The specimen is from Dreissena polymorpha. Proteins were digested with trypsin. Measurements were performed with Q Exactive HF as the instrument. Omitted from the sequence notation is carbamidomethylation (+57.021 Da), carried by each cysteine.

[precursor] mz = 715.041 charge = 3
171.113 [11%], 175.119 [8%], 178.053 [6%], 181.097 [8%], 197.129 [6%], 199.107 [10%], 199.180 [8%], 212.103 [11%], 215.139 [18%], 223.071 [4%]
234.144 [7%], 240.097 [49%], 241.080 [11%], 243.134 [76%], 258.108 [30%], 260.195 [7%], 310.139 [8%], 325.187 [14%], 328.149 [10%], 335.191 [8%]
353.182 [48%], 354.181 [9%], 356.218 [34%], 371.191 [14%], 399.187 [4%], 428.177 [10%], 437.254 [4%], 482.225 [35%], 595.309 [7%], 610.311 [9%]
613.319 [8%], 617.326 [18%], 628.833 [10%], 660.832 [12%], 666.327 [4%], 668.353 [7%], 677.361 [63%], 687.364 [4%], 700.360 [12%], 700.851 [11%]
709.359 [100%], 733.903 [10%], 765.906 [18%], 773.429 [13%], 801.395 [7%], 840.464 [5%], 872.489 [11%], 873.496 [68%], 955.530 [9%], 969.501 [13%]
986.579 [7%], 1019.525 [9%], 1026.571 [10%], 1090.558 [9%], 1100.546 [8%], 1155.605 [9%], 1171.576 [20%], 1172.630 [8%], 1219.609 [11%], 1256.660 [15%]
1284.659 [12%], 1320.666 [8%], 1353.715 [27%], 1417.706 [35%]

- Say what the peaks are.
  y13++ 709.359, internal-LE 243.134, y13-CH4SO++ 677.361, b2-H2O 240.097, b3-H2O 353.182, b4-H2O 482.225, y13 1417.706, internal-LEL 356.218, b2 258.108, y13-CH4SO 1353.715, internal-LE-CO 215.139, y6 617.326, y14++ 765.906, y12-CH4SO 1256.660, b3 371.191, y7 773.429, y12++ 660.832, y13-H2O++ 700.360, b2-NH3 241.080, internal-PT-CO 171.113, y8 872.489, y13-NH3++ 700.851, y11 1219.609, y10-CH4SO 1026.571, internal-PT 199.107, internal-PTE 328.149, y12-CH4SO++ 628.833, y14-CH4SO++ 733.903, y10 1090.558, y11-CH4SO 1155.605, y11++ 610.311, y9-CH4SO 955.530, y9 1019.525, y12 1320.666, y3 335.191, b5 613.319, internal-PT-H2O 181.097, internal-PTE-H2O 310.139, b5-H2O 595.309, y2 234.144, internal-PTEA 399.187

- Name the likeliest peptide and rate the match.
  {"EQLELIPTEAM(ox)VRPGQTSK": "99%"}

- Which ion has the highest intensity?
  m/z 709.359 is due to y13++, that is, the last 13 residues (PTEAMVRPGQTSK), charge 2+.